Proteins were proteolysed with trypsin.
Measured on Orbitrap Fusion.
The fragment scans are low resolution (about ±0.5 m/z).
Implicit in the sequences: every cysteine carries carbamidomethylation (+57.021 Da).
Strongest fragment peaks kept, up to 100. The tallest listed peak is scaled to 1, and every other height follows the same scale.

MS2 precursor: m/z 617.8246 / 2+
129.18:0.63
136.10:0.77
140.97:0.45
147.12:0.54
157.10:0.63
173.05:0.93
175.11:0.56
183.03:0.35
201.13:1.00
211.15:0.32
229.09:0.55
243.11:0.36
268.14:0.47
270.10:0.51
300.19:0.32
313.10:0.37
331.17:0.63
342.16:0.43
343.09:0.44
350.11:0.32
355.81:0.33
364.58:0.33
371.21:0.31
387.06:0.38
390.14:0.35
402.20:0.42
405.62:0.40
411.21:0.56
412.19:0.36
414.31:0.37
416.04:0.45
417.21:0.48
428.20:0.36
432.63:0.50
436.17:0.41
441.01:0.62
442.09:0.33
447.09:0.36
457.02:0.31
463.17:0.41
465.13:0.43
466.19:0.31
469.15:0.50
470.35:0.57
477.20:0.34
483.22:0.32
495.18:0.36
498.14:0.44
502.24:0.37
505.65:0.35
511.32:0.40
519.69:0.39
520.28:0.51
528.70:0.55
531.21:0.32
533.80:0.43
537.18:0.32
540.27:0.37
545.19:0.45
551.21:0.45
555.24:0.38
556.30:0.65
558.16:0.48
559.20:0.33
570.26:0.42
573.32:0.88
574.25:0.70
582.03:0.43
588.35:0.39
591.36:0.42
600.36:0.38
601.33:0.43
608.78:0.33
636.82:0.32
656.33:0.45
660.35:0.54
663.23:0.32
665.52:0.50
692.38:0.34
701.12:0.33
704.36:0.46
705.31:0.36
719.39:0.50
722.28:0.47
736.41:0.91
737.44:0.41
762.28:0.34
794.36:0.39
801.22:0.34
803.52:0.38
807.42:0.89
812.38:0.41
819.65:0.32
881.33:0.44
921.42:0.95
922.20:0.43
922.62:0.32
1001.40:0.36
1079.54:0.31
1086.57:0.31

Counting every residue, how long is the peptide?
A total of 11 residues.

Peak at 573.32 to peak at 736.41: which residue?
They sit 163.09 apart, and that matches tyrosine (Y) (residue mass 163.06).

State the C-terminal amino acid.
Lysine, symbol K.

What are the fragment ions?
b2 = 201.13, y8 = 921.42, a2 = 173.05, y6 = 736.41, y7 = 807.42, y5 = 573.32, Imm-Y = 136.10, y3 = 331.17, y1 = 147.12, y6 iso1 = 737.44, b4 = 428.20, b2-H2O = 183.03, precursor-H2O^2+ = 608.78

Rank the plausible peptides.
EAINAYNQALK
How sure: almost certain, 99%
Alternatives: nothing close

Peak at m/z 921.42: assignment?
You are looking at y8 at m/z 921.42, which corresponds to the last 8 residues (NAYNQALK), charge 1+.

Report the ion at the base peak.
m/z 201.13 is identified as b2, representing the first 2 residues (EA), charge 1+.